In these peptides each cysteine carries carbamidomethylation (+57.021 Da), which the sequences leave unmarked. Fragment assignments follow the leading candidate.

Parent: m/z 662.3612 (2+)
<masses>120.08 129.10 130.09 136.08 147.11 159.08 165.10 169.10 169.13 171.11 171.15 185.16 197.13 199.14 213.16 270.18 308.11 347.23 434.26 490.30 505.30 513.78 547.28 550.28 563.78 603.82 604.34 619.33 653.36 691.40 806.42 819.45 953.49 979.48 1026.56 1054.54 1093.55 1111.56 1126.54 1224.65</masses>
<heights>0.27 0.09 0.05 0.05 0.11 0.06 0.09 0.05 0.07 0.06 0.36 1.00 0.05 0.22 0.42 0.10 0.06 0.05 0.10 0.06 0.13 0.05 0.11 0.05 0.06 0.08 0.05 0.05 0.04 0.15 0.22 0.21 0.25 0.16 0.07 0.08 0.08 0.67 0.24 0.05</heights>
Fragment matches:
- y1 +K, 147.11
- y3 +TV, 347.23
- y4 +S, 434.26
- y5 +A, 505.30
- y7 +SV, 691.40
- y8 +D, 806.42
- y9 +F, 953.49
- y10 +T, 1054.54
- y11 +G, 1111.56
- y12 +L, 1224.65
- b2 +VL, 213.16
- b3 +G, 270.18
- y1-H2O, 129.10
- y1-NH3, 130.09
- y11-H2O, 1093.55
- y11-H2O²⁺, 547.28
- y12-H2O²⁺, 603.82
- a2, 185.16
- parent-H2O²⁺, 653.36
- internal GT, 159.08
- internal LG, 171.11
- imm(F), 120.08
Proposed peptide: VLGTFDSVASTVK
Probability: 99%
Modifications: none | Elemental formula: C59H98N14O20 | Share of listed intensity explained: 68% | Cleavages seen: 10 of 12 | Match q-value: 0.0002
Probably co-isolated: VVFCSIETIEK, charge 2, m/z 662.85; its peaks: b2 199.14, y5 619.33, y7 819.45, y8 979.48, y9 1126.54

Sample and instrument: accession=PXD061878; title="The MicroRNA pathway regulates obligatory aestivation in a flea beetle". Species of origin: Psylliodes chrysocephalus. Sample conditions: material: whole body, adult females (pool of 4). Proteins were subjected to digestion with trypsin. Instrument = Q Exactive; fragmentation = HCD.